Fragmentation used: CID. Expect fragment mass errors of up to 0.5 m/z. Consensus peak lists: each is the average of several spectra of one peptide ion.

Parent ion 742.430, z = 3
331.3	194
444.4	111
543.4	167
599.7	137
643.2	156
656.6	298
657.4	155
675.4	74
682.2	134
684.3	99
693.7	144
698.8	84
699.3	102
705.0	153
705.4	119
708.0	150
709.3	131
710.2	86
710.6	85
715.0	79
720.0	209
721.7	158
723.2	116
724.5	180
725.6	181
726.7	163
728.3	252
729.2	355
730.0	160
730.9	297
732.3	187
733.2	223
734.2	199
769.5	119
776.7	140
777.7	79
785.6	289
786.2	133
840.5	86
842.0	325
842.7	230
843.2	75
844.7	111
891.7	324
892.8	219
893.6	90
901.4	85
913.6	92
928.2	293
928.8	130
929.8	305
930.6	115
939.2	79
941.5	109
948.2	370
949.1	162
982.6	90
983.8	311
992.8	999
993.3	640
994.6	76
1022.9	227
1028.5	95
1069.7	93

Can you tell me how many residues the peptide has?
21 residues.

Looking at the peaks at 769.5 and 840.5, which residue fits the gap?
The residue matching the gap of 71.0 is alanine (A), residue mass 71.0.

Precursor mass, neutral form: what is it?
Result 2224.268 Da; calc: (m/z − 1.00728) × 3.

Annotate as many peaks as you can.
y3 (331.3) | y4 (444.4) | y7 (769.5) | y8 (840.5) | y11 (1069.7) | y12²⁺ (599.7) | y14²⁺ (721.7) | y18²⁺ (928.2) | y19²⁺ (992.8) | b8 (913.6) | b12²⁺ (643.2) | b13²⁺ (693.7) | b14²⁺ (729.2) | b17²⁺ (891.7) | b18²⁺ (948.2) | y19-H2O²⁺ (983.8) | b14-H2O²⁺ (720.0) | b18-H2O²⁺ (939.2) | y5 or b5 (543.4) | b15-H2O²⁺ or y15-H2O²⁺ (776.7) | y15²⁺ or b15²⁺ (785.6) | y16²⁺ or b16²⁺ (842.0)

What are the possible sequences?
LKEATIQEDKGATAILVLPSK [confident]